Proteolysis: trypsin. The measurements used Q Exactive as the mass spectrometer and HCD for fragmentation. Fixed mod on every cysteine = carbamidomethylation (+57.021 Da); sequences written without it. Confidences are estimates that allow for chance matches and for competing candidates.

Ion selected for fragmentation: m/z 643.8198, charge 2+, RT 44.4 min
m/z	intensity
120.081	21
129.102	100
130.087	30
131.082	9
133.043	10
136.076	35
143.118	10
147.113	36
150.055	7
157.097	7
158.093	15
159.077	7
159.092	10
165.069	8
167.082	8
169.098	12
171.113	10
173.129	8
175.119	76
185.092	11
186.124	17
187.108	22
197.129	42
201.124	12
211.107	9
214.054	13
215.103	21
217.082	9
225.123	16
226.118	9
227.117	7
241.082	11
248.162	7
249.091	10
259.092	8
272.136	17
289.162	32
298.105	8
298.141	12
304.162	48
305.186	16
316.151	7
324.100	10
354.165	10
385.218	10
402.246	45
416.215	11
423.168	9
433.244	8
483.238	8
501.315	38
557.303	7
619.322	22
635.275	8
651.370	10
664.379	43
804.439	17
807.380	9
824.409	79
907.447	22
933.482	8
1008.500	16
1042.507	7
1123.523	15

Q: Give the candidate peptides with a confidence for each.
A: [-17.0265]-QLEEGKWQGTK
Confidence: 90%

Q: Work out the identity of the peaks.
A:
- y1, 147.11
- y2, 248.16
- y3, 305.19
- y4, 433.24
- y5, 619.32
- y7, 804.44
- y8, 933.48
- b2, 225.12
- b3, 354.17
- y1-H2O, 129.10
- y1-NH3, 130.09
- y4-NH3, 416.22
- b10-NH3, 1123.52
- a2, 197.13
- imm W, 159.09
Another precursor seems to contribute: VDTM[+15.9949]CYVLNR (2+, m/z 643.80): y1 175.12, b2 215.10, y2 289.16, b3 316.15, y3 402.25, y4 501.32, y5 664.38, y6 824.41